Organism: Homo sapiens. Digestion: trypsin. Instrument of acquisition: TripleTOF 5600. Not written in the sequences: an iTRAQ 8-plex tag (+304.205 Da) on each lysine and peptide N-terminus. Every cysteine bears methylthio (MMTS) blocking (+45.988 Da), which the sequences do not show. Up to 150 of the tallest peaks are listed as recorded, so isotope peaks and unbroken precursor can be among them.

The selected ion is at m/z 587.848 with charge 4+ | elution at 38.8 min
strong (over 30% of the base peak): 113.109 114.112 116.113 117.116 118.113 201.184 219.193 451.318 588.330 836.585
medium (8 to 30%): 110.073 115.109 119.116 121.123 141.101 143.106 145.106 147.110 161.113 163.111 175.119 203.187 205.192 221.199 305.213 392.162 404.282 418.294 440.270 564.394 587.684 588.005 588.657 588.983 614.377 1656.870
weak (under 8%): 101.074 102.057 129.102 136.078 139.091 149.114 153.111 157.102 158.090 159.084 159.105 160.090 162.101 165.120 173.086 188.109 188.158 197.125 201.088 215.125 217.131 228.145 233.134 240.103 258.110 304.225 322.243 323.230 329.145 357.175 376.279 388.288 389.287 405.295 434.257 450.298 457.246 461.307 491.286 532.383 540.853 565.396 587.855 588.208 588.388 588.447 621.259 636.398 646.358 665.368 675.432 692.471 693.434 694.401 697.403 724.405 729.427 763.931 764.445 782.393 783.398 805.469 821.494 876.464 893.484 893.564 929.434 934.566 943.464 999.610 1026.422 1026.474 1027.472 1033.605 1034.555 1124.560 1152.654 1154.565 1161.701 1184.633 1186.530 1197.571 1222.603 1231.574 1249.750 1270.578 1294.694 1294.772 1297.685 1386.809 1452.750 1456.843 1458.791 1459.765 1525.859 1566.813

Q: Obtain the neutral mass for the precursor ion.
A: The neutral mass is 2347.363 Da, from (m/z − 1.00728) × 4.

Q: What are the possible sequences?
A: VKPFM[+15.9949]TGAAEQIK
Reliability: high, 99%

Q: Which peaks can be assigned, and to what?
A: y1 (451.318) | reporter ion (114.112) | b2 (836.585) | reporter ion (117.116) | reporter ion (118.113) | reporter ion (116.113) | reporter ion (113.109) | reporter ion (115.109) | reporter ion (119.116) | y2 (564.394) | b1 (404.282) | intact tag (305.213) | int PFM[+15.9949] (392.162) | b5++ (614.377) | y3-NH3 (675.432) | b9++ (764.445) | b8 (1456.843) | b4++ (540.853) | y3 (692.471) | int AEQ (329.145) | a1 (376.279) | y4 (821.494) | y2 isotope (565.396)

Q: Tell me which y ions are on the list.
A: y1, y2, y3 and y4.

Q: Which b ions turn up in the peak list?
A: b1, b2, b4, b5, b8 and b9.

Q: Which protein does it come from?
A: Translationally-controlled tumor protein (TPT1, P13693), residues 111 to 123 (shared; other genes: 1).

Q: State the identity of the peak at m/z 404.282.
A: The ion b1 gives the peak at m/z 404.282; it corresponds to the first residue (V), charge 1+.